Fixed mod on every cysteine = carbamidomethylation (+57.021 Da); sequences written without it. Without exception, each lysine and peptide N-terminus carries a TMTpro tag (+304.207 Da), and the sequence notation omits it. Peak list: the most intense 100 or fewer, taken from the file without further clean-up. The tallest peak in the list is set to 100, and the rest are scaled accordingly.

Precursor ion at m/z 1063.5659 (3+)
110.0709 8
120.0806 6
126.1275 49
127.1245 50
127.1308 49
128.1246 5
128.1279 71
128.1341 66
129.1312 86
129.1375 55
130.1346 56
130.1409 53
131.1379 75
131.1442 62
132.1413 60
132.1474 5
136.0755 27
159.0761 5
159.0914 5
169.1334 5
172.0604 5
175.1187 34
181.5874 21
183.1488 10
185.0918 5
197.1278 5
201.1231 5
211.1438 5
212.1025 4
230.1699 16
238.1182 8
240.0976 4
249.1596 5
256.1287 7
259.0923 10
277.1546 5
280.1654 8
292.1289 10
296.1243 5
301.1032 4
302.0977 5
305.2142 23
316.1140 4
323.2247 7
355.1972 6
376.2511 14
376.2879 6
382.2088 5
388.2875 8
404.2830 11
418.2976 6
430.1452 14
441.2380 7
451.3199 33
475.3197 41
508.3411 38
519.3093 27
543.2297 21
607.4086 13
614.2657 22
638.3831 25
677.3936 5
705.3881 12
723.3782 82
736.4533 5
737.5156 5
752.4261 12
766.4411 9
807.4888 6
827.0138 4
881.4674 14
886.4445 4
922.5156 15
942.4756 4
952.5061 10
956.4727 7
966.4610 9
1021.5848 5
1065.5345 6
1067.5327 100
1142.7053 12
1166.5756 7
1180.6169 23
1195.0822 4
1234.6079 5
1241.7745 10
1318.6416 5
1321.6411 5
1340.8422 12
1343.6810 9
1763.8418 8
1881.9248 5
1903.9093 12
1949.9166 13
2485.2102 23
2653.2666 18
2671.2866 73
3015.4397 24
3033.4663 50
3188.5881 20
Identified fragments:
451.32 y1
508.34 y2
607.41 y3
736.45 y4
807.49 y5
922.52 y6
1021.58 y7
376.25 b1
475.32 b2
638.38 b3
766.44 b4
881.47 b5
952.51 b6
1067.53 b7
1180.62 b8
1343.68 b9
302.10 int. DAD
316.11 int. DAE
136.08 imm(Y)
305.21 cleaved tag
126.13 reporter ion
127.12 reporter ion
127.13 reporter ion
128.12 reporter ion
128.13 reporter ion
128.13 reporter ion
129.13 reporter ion
129.14 reporter ion
130.13 reporter ion
130.14 reporter ion
131.14 reporter ion
131.14 reporter ion
132.14 reporter ion
132.15 reporter ion
Likeliest peptide: AVYQDADIYLLDDPLSAVDAEVGK [high]
Chemical formula: C131[13C]14H228N28[15N]4O47
Intensity explained: 59%
Bond coverage: 16 of 23
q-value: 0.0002
Species: Mus musculus
Measured neutral mass: 3187.676 Da

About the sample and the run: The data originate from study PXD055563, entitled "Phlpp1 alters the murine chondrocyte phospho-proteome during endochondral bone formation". The sample derives from Mus musculus. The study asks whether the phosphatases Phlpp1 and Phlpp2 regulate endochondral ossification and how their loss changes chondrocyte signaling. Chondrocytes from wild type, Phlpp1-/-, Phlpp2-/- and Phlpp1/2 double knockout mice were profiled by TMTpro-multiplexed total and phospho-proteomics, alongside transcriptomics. Sample conditions: material: chondrocytes; extract: total protein (unenriched); fraction: 07. Protease for the digest: trypsin. MS/MS acquired on Orbitrap Fusion Lumos.